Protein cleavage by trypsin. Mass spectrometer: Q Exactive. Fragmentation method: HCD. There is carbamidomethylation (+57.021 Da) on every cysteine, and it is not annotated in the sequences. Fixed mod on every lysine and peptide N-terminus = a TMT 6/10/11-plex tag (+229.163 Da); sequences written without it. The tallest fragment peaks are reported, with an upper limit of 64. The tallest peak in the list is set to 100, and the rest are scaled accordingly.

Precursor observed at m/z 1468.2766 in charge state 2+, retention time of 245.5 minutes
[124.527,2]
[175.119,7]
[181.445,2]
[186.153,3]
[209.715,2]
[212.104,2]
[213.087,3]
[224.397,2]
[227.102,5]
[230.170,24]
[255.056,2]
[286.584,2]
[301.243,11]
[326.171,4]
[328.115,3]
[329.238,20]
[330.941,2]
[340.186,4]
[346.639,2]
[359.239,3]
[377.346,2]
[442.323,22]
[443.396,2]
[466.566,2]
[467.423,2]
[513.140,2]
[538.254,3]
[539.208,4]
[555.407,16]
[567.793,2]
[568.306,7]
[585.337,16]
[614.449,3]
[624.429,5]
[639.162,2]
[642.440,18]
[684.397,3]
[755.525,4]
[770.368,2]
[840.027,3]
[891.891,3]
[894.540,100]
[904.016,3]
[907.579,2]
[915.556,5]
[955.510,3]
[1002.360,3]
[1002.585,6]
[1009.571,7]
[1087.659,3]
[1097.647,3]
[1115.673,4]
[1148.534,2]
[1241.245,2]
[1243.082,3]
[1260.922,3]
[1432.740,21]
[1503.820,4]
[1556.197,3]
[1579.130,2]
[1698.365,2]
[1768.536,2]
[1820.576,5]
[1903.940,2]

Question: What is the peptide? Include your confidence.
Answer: VLLSICSLLCDPNPDDPLVPEIAR - 99%

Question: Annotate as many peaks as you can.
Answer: y1 175.119; internal PN 212.104; internal DP 213.087; internal PE 227.102; tag ion 230.170; a1 301.243; internal DPL 326.171; internal PDD 328.115; b1 329.238; internal PEI 340.186; y3 359.239; b2 442.323; internal PDDPL 538.254; internal PNPDD 539.208; b3 555.407; y5-NH3 568.306; y5 585.337; a4 614.449; b4-H2O 624.429; b4 642.440; y6 684.397; b5 755.525; y8 894.540; b6 915.556; b7 1002.585; y9 1009.571; b8-H2O 1097.647; b8 1115.673; y13 1432.740; b11 1503.820

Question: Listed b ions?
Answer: b1, b2, b3, b4, b5, b6, b7, b8 and b11.

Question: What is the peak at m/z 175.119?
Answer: mz=175.119; ion=y1; description=the last residue (R), charge 1+

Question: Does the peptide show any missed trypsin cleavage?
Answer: Zero missed sites.

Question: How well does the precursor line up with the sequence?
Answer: The error is -0.4 ppm, given a calculated m/z of 1468.2772.